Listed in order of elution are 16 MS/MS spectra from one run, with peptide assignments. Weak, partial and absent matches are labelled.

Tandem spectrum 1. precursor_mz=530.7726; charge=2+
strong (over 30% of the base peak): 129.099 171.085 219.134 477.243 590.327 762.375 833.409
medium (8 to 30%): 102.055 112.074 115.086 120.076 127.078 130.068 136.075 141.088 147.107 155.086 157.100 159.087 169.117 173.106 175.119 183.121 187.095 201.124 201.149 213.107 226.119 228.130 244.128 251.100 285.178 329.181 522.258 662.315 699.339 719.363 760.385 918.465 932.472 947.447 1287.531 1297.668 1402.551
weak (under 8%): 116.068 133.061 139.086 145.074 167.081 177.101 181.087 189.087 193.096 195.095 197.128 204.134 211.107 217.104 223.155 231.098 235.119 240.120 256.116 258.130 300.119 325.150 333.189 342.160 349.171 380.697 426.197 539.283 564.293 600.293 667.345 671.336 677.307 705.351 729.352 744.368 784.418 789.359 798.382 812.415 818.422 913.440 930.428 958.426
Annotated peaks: 175.119: y1+, 333.189: y3+, 477.243: y5+, 590.327: y6+, 719.363: y7+, 833.409: y8+, 947.447: y9+, 930.428: y9-NH3+, 211.107: b2-NH3+, 325.150: b3-NH3+, 522.258: precursor-NH3++, 102.055: E immonium
Shortlist:
1) LNNELGSASR: 0.99
Chemical formula: C42H73N15O17; Error: -0.2 ppm; Intensity explained: 20%

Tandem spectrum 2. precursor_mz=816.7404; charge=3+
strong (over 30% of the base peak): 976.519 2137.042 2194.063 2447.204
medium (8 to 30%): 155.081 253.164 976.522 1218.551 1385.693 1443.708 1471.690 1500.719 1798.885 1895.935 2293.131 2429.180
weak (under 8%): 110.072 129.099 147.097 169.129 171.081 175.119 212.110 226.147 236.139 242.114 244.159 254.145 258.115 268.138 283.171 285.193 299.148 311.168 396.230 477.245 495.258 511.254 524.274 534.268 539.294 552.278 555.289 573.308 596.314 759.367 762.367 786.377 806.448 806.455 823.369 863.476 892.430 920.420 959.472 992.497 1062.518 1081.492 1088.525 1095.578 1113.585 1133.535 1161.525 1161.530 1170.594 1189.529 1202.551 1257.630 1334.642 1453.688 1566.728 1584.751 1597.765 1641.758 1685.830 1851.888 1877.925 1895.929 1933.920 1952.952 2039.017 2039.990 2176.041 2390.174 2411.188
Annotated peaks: nothing assigned
Shortlist: no reliable match

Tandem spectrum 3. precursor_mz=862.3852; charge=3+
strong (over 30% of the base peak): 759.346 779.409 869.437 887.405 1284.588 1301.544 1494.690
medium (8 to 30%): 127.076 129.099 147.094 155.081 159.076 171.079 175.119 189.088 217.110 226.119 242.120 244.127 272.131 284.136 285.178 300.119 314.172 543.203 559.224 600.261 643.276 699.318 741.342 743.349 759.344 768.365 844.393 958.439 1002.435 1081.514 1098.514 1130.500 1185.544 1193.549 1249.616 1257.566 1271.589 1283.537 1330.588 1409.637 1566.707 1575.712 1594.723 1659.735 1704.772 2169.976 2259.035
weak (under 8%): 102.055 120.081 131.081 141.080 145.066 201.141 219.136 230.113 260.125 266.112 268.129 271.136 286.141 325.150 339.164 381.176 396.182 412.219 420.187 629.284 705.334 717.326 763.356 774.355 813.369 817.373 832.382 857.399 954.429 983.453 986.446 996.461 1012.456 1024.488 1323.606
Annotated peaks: nothing assigned
Shortlist: unassigned

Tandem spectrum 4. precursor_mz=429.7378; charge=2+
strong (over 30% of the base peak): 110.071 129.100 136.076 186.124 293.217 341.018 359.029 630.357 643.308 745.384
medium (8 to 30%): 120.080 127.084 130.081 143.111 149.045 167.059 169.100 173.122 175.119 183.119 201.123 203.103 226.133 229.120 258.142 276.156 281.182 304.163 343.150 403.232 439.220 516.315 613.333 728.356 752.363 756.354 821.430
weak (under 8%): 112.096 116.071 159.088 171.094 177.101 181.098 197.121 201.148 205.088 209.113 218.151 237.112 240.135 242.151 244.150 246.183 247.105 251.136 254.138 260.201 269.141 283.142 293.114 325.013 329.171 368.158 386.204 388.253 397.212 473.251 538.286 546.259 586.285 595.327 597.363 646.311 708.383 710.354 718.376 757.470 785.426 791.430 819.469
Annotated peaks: 175.119: y1+, 304.163: y2+, 403.232: y3+, 516.315: y4+, 630.357: y5+, 745.384: y6+, 229.120: b2+, 386.204: y3-NH3+, 613.333: y5-NH3+, 728.356: y6-NH3+, 439.220: b4-NH3+, 538.286: b5-NH3+, 201.123: a2+
Shortlist:
1) LDNLVER: 0.98
Chemical formula: C36H63N11O13; Error: +0.4 ppm; Intensity explained: 25%

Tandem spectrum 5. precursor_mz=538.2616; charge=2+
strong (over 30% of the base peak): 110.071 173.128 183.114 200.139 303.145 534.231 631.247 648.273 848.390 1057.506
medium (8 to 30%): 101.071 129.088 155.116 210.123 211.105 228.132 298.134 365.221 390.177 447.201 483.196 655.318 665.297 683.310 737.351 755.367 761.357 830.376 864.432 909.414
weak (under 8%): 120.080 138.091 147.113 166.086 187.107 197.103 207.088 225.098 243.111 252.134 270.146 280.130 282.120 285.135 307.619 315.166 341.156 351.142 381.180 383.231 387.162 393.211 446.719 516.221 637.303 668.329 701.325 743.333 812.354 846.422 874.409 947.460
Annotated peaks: nothing assigned
Shortlist: no reliable match

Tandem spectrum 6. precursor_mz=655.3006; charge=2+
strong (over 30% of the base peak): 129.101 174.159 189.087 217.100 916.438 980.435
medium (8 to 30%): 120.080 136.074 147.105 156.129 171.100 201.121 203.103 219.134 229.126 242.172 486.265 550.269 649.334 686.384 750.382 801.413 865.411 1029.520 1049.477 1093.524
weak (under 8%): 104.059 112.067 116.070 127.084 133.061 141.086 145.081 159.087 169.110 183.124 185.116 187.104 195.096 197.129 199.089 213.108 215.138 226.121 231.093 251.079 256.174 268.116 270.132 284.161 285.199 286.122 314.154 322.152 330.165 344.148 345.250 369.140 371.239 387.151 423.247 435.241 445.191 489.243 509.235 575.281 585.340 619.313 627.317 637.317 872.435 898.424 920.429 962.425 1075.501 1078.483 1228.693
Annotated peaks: 322.152: y2+, 435.241: y3+, 550.269: y4+, 649.334: y5+, 750.382: y6+, 865.411: y7+, 980.435: y8+, 1093.524: y9+, 330.165: b3+, 445.191: b4+, 371.239: y3-CH4SO+, 486.265: y4-CH4SO+, 585.340: y5-CH4SO+, 686.384: y6-CH4SO+, 801.413: y7-CH4SO+, 916.438: y8-CH4SO+, 962.425: y8-H2O+, 1029.520: y9-CH4SO+, 1075.501: y9-H2O+, 189.087: a2+, 344.148: internal-IDD
Shortlist:
1) SEIDDTVDIM(+15.99)R: 0.99
Chemical formula: C52H88N14O23S; Error: -0.1 ppm; Intensity explained: 37%

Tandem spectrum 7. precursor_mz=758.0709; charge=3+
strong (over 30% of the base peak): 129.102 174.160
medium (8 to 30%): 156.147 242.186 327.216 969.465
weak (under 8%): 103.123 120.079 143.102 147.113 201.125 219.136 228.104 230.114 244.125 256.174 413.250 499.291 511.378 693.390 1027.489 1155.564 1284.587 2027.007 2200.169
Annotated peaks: nothing assigned
Shortlist: unidentified

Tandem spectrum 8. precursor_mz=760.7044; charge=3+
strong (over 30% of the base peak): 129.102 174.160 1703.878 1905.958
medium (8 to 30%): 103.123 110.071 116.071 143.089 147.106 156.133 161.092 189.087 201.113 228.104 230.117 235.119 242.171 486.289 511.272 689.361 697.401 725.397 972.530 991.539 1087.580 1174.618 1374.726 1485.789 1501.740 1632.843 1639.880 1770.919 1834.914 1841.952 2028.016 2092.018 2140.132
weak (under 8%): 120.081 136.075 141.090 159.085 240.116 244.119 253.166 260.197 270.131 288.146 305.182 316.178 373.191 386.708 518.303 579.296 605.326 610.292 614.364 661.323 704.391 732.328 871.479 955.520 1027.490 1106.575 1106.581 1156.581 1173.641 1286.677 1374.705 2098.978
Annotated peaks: 305.182: y3+, 605.326: y7+, 704.391: y8+, 1485.789: y16+, 1632.843: y17+, 1703.878: y18+, 1834.914: y19+, 1905.958: y20+, 2092.018: y22+, 189.087: b2+, 129.102: y1-H2O+, 871.479: y10-NH3+, 1639.880: y18-CH4SO+, 1770.919: y19-CH4SO+, 1841.952: y20-CH4SO+, 2028.016: y22-CH4SO+, 161.092: a2+
Shortlist:
1) STGEAMAM(+15.99)GERPSAALVSAAASAK: 0.70
2) STGEAM(+15.99)AMGERPSAALVSAAASAK: 0.15

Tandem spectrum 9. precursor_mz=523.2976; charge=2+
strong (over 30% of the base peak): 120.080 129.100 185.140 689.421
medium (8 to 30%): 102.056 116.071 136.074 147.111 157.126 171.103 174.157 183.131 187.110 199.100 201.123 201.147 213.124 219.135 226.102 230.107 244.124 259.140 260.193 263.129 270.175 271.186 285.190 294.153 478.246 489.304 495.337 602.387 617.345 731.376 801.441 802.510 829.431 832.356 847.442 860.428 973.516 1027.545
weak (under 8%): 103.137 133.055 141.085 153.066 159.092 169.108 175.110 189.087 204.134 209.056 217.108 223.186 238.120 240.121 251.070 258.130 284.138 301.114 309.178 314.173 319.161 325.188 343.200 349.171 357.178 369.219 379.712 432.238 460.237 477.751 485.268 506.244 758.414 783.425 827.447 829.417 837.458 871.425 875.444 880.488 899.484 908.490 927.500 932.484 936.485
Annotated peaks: 147.111: y1+, 260.193: y2+, 489.304: y4+, 602.387: y5+, 689.421: y6+, 802.510: y7+, 357.178: b3+, 899.484: b8+, 102.056: a1+
Shortlist:
1) ENLSLTQIK: 0.85
Chemical formula: C45H80N12O16; Error: -0.8 ppm; Intensity explained: 14%

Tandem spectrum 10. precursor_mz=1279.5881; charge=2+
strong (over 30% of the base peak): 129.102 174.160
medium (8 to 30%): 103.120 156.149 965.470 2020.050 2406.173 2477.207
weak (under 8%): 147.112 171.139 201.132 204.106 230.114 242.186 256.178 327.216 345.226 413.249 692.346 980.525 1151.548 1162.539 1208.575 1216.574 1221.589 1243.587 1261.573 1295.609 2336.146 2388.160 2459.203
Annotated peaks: nothing assigned
Shortlist: none found

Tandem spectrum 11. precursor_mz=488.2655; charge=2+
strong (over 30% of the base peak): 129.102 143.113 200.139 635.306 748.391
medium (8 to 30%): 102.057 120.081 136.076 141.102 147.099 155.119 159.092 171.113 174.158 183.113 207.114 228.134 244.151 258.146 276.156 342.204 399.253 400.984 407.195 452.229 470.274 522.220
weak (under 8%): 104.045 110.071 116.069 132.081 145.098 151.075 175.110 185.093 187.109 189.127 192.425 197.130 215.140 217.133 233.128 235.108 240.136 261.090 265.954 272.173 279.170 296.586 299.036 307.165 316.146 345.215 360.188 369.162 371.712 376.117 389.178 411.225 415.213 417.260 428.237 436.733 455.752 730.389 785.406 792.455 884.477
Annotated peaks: 276.156: y2+, 407.195: y3+, 522.220: y4+, 635.306: y5+, 748.391: y6+, 228.134: b2+, 129.102: y1-H2O+, 258.146: y2-H2O+, 200.139: a2+, 342.204: internal-LLD, 376.117: internal-DME
Shortlist:
1) NILLDMEK: 0.70

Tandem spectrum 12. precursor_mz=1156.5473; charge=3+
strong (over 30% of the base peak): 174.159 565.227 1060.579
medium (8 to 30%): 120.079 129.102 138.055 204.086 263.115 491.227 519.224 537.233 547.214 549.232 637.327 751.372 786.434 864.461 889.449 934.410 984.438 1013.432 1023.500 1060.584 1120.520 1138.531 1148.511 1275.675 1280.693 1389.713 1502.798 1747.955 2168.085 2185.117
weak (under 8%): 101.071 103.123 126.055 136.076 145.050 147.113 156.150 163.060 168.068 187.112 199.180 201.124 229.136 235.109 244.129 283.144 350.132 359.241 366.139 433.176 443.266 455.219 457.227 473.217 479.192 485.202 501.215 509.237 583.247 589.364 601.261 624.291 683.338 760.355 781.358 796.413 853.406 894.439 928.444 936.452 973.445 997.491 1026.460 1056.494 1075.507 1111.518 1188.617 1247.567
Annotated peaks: nothing assigned
Shortlist: unidentified

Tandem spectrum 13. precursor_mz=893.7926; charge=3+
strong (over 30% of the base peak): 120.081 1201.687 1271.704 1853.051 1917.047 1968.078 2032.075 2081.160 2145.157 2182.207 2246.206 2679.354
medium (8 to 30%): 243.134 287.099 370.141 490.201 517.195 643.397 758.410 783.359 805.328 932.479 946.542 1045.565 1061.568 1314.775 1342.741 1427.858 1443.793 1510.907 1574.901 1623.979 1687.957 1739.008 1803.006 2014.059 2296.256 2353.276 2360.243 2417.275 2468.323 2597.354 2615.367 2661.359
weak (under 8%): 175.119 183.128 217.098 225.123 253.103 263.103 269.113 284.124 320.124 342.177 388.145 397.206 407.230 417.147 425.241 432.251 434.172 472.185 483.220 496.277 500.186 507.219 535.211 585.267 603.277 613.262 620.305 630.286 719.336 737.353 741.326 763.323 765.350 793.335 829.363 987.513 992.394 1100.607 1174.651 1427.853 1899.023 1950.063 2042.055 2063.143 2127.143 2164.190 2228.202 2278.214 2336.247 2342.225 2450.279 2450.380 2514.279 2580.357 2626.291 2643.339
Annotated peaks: nothing assigned
Shortlist: not identified

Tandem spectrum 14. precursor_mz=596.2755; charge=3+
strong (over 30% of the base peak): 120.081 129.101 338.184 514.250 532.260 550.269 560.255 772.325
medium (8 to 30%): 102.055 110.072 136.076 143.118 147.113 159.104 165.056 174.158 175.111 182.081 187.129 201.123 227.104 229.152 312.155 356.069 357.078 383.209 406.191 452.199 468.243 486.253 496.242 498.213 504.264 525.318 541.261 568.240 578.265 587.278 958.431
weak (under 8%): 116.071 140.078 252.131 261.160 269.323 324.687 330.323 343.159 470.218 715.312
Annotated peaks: 338.184: y2+, 227.104: y3++, 568.240: y4+, 715.312: y5+, 772.325: y6+, 958.431: y8+, 587.278: b6+, 498.213: b5-H2O+, 102.055: a1+, 120.081: F immonium, 136.076: Y immonium
Shortlist:
1) EDIASALESVGFDDYR: 0.90
Chemical formula: C77H115N19O30; Error: -0.6 ppm; Intensity explained: 33%

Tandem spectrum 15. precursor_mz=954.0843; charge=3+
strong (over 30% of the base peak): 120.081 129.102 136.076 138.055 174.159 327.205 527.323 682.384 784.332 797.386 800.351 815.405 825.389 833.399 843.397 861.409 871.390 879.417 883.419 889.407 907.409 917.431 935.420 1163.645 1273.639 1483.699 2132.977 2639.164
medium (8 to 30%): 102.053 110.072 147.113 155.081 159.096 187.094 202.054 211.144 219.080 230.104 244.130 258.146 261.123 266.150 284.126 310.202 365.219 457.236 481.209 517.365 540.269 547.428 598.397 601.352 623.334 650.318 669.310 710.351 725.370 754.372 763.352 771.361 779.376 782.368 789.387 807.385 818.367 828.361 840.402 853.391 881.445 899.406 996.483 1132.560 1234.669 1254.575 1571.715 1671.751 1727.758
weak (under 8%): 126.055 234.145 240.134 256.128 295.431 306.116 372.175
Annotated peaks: nothing assigned
Shortlist: no reliable match

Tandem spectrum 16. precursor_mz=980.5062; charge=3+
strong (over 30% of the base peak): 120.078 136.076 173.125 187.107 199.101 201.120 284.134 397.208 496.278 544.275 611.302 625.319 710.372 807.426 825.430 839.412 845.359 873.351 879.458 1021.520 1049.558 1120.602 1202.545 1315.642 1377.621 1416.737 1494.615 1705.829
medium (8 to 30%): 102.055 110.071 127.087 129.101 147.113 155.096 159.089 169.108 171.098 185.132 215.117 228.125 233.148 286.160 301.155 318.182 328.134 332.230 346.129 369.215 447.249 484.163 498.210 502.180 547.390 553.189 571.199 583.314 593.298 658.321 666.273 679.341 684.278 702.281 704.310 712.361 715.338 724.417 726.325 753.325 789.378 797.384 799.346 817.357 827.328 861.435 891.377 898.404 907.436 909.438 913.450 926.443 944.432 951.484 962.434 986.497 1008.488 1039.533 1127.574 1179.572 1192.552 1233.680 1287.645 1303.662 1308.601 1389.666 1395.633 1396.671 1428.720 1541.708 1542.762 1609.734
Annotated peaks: nothing assigned
Shortlist: not identified

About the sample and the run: Protease used: trypsin.